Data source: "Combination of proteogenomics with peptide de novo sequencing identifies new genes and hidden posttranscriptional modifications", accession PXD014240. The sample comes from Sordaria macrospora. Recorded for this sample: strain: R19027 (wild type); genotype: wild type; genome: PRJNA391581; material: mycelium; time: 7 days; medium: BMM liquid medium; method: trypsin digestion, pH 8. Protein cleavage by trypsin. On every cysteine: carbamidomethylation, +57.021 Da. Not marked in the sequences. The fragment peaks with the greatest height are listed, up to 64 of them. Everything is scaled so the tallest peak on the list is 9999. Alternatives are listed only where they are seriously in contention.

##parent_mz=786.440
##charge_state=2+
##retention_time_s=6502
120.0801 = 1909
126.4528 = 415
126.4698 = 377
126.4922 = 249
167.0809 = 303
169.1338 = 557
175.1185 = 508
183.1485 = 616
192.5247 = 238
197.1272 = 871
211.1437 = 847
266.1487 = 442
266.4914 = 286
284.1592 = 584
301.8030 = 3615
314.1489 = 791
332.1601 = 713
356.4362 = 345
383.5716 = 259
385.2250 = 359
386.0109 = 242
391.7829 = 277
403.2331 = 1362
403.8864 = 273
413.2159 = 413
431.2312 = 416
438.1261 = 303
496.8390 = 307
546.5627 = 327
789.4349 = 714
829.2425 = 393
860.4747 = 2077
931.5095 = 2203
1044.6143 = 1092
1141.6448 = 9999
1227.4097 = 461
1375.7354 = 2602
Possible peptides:
1. VPSFPLAAFLWPAR	confident
Mods: none
Monoisotopic mass: 1570.8660 Da
Backbone bonds with an ion: 7 of 13
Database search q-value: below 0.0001
Protein match: Alpha-1,3-glucosyltransferase (SMACR_12740, A0A8S9A5T1)
Protein positions: 36-49
Precursor neutral mass: 1570.865 Da
Stretches of unproven order: V1-P2, P5-L6, F9-A13
Fragment ions: immonium F 120.0801, a2 169.1338, y1 175.1185, int(PL-CO) 183.1485, b2 197.1272, int(PL) 211.1437, b3-H2O 266.1487, b3 284.1592, int(PSF-H2O) 314.1489, int(PSF) 332.1601, a4 403.2331, b4-H2O 413.2159, b4 431.2312, y6 789.4349, y7 860.4747, y8 931.5095, y10 1141.6448, y12 1375.7354